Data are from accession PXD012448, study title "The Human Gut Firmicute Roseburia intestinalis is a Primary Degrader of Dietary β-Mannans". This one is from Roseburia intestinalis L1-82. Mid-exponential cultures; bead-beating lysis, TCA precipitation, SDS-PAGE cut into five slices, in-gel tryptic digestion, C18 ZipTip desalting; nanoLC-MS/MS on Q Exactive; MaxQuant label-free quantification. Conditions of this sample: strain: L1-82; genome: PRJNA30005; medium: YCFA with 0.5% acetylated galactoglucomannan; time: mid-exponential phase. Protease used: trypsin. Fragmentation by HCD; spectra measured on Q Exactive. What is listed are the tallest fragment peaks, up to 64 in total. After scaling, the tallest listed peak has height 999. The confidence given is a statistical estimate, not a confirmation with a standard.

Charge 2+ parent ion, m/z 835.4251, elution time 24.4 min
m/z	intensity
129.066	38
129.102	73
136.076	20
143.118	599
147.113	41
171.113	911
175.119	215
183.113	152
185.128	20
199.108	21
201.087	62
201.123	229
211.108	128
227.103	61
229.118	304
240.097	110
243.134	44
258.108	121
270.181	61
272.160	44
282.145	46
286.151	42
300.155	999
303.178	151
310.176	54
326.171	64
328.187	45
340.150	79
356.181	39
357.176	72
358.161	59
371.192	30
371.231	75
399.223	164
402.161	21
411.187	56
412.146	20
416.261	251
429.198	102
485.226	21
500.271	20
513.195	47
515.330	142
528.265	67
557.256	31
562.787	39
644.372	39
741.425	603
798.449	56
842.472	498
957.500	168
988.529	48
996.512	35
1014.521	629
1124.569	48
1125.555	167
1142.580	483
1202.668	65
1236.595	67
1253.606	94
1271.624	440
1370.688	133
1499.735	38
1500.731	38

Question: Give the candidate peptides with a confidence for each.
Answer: AVEVEQGDTPEVLQR
Estimated confidence: near certain, 99%

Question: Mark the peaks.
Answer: a2 143.118; b2 171.113; y1 175.119; internal TP 199.108; internal VE-CO 201.123; internal VE-H2O 211.108; internal PE 227.103; internal VE 229.118; internal EQ-H2O 240.097; internal EQ 258.108; a3 272.160; b3-H2O 282.145; y2-NH3 286.151; b3 300.155; y2 303.178; internal VEV-H2O 310.176; internal PEV 326.171; internal VEV 328.187; internal EVE-H2O 340.150; internal VEQ 357.176; internal EVE 358.161; a4 371.231; b4 399.223; internal QGDT 402.161; y3 416.261; a5 500.271; y4 515.330; b5 528.265; y10-H2O++ 562.787; y5 644.372; y6 741.425; y7 842.472; y8 957.500; y9-H2O 996.512; y9 1014.521; y10-H2O 1124.569; y10-NH3 1125.555; y10 1142.580; y11-H2O 1253.606; y11 1271.624; y12 1370.688; y13 1499.735; y13 iso1 1500.731